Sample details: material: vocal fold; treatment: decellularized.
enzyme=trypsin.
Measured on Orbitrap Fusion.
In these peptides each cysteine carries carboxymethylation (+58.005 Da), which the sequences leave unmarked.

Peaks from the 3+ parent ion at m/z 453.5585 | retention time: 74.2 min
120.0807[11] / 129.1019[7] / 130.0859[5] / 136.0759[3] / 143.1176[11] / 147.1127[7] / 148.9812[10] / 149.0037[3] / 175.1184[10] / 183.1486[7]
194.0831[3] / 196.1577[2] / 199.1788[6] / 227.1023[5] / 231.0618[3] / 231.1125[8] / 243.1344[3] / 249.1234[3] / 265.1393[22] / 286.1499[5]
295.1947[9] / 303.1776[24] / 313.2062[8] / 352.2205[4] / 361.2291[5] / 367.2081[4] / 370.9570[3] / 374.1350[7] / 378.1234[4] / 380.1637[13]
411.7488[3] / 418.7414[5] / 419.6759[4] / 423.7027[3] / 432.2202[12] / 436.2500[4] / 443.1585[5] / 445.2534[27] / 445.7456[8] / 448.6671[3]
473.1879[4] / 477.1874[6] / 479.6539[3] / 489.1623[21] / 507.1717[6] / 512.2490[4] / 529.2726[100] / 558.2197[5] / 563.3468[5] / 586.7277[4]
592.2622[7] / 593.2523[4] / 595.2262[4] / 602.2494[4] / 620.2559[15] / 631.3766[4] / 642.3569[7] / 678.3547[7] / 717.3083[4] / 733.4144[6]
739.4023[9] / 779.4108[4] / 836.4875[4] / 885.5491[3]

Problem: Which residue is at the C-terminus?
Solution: Arginine (R).

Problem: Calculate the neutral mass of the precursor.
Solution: That works out to 1357.654 Da: (m/z − 1.00728) × 3.

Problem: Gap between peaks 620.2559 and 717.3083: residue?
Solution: With a residue mass of 97.0528, proline (P) matches the gap of 97.0524.

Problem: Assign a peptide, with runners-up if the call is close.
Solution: EFDDLPLPEQR (99%)

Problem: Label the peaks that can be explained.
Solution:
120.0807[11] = imm F / 129.1019[7] = unknown / 130.0859[5] = unknown / 136.0759[3] = unknown / 143.1176[11] = unknown / 147.1127[7] = unknown / 148.9812[10] = unknown / 149.0037[3] = unknown / 175.1184[10] = y1 / 183.1486[7] = unknown
194.0831[3] = unknown / 196.1577[2] = unknown / 199.1788[6] = unknown / 227.1023[5] = PE internal / 231.0618[3] = DD internal / 231.1125[8] = unknown / 243.1344[3] = unknown / 249.1234[3] = a2 / 265.1393[22] = y4 2+ / 286.1499[5] = y2-NH3
295.1947[9] = unknown / 303.1776[24] = y2 / 313.2062[8] = unknown / 352.2205[4] = unknown / 361.2291[5] = unknown / 367.2081[4] = unknown / 370.9570[3] = unknown / 374.1350[7] = b3-H2O / 378.1234[4] = unknown / 380.1637[13] = unknown
411.7488[3] = unknown / 418.7414[5] = unknown / 419.6759[4] = unknown / 423.7027[3] = unknown / 432.2202[12] = y3 / 436.2500[4] = unknown / 443.1585[5] = unknown / 445.2534[27] = unknown / 445.7456[8] = unknown / 448.6671[3] = unknown
473.1879[4] = unknown / 477.1874[6] = unknown / 479.6539[3] = unknown / 489.1623[21] = b4-H2O / 507.1717[6] = b4 / 512.2490[4] = y4-NH3 / 529.2726[100] = y4 / 558.2197[5] = unknown / 563.3468[5] = unknown / 586.7277[4] = unknown
592.2622[7] = a5 / 593.2523[4] = unknown / 595.2262[4] = unknown / 602.2494[4] = b5-H2O / 620.2559[15] = b5 / 631.3766[4] = unknown / 642.3569[7] = y5 / 678.3547[7] = unknown / 717.3083[4] = b6 / 733.4144[6] = unknown
739.4023[9] = y6 / 779.4108[4] = unknown / 836.4875[4] = unknown / 885.5491[3] = unknown

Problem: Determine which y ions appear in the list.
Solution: y1, y2, y3, y4, y5 and y6.